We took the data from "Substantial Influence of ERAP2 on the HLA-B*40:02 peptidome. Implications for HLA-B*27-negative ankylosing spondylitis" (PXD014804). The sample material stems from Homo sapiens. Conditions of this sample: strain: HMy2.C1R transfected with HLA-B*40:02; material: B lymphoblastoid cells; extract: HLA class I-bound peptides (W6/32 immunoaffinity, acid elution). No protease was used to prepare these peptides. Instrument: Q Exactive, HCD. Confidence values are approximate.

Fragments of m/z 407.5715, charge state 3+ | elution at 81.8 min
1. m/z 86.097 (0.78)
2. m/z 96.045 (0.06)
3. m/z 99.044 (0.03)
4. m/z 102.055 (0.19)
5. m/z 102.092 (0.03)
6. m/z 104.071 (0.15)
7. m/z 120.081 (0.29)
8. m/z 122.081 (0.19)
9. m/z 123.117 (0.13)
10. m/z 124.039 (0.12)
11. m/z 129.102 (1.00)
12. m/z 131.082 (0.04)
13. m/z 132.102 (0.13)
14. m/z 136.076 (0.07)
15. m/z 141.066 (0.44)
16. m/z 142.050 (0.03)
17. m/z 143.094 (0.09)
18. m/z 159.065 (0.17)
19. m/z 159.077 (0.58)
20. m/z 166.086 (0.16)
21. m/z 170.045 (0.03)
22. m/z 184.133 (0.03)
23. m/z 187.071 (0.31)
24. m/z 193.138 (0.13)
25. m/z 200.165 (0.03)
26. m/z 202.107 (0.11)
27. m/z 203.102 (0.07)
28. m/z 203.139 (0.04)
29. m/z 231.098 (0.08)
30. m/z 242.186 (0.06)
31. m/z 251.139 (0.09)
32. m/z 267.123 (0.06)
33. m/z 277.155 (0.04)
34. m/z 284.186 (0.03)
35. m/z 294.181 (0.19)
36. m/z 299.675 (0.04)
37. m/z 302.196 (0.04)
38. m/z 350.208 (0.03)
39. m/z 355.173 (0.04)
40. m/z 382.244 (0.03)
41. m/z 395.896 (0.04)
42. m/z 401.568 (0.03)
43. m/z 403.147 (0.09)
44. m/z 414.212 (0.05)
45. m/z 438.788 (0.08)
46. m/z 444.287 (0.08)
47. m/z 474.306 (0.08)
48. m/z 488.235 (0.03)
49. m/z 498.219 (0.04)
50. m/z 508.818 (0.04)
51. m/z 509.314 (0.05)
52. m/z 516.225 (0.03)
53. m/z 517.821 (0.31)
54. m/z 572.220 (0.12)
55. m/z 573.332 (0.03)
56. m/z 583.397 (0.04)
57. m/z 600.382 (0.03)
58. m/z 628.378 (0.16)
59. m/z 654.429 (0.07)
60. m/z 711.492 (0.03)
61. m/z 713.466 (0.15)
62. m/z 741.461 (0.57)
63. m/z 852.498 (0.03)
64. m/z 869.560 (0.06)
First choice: GESALRSLIKF (confidence 99%)
PTMs: none | Monoisotopic mass: 1219.6925 Da | Mass error: +0.2 ppm | Backbone bonds with an ion: 6 of 10 | Protein's organism: Homo sapiens | Neutral mass: 1219.693 Da | Order not shown by the fragments: G1-E2, R6-I9
Fragment annotation: 166.086 y1 | 294.181 y2 | 382.244 y6^2 | 438.788 y7^2 | 474.306 y8^2 | 517.821 y9^2 | 187.071 b2 | 277.155 y2-NH3 | 508.818 y9-H2O^2 | 573.332 y10-H2O^2 | 159.077 a2 | 401.568 p-H2O^3 | 86.097 imm L/I | 102.055 imm E | 120.081 imm F